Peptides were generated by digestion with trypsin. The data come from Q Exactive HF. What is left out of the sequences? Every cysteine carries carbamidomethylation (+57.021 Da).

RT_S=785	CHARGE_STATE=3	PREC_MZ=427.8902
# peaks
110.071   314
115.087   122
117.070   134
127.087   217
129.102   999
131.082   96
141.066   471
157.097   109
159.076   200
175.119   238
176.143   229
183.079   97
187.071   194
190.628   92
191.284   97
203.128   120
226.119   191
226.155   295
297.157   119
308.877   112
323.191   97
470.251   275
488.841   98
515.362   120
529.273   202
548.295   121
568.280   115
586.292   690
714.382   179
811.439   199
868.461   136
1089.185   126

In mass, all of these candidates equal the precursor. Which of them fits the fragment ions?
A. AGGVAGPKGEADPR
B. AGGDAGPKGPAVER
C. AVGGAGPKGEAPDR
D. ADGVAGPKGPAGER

Answer: D

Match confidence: very high
Labelled peaks: 159.076 [a2] | 175.119 [y1] | 187.071 [b2] | 226.119 [int. AGP] | 470.251 [y10^2] | 529.273 [y5] | 548.295 [y12^2] | 568.280 [b7] | 586.292 [y6] | 714.382 [y7] | 811.439 [y8] | 868.461 [y9]